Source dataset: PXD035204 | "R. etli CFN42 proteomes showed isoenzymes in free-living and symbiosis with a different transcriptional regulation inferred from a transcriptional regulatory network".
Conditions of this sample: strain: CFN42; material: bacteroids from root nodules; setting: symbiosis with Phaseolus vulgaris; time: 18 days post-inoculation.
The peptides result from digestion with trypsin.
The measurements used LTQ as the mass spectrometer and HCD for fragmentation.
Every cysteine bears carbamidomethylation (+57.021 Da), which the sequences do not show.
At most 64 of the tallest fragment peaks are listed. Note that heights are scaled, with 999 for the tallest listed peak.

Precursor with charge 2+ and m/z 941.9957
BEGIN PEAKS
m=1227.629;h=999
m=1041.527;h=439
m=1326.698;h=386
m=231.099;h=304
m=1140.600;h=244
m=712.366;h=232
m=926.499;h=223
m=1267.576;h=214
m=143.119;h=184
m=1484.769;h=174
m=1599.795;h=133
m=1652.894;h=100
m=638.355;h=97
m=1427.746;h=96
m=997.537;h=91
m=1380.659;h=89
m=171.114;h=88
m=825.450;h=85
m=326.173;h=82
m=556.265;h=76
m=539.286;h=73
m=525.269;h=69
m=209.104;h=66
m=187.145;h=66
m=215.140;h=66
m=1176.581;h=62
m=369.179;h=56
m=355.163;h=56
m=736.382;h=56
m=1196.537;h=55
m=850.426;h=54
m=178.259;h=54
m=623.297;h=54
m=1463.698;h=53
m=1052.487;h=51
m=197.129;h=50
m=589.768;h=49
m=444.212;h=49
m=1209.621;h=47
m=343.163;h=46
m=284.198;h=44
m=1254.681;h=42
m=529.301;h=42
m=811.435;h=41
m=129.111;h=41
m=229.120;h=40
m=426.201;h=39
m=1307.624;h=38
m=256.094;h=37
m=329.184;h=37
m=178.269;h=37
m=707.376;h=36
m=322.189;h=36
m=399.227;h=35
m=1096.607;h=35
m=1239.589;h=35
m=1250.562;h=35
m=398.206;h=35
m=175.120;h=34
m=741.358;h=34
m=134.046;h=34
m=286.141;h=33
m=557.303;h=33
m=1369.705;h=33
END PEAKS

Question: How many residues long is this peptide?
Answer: Its length is 18 residues.

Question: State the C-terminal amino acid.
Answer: Aspartate, D.

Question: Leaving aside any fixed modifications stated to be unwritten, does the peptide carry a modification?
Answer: No, nothing to report.

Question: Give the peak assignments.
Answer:
* 134.046 = y1
* 231.099 = y2
* 556.265 = y5
* 712.366 = y6
* 825.450 = y7
* 926.499 = y8
* 1041.527 = y9
* 1140.600 = y10
* 1227.629 = y11
* 1326.698 = y12
* 1427.746 = y13
* 1484.769 = y14
* 1599.795 = y15
* 171.114 = b2
* 284.198 = b3
* 399.227 = b4
* 1652.894 = b16
* 1209.621 = y11-H2O
* 539.286 = b6-H2O
* 638.355 = b7-H2O
* 143.119 = a2
* 187.145 = internal-TI-CO
* 197.129 = internal-PV
* 215.140 = internal-TI
* 229.120 = internal-LD
* 286.141 = internal-LDG
* 326.173 = internal-PVE

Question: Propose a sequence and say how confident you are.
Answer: GILDGTVSVDTIRPVEPD
Est. probability: 99%

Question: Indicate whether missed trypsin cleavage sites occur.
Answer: Zero missed sites.

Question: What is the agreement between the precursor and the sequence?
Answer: The calculated m/z is 941.9915, so the error is +4.5 ppm.

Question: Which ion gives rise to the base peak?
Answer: m/z 1227.629 is assigned as y11, that is, the last 11 residues (SVDTIRPVEPD), charge 1+.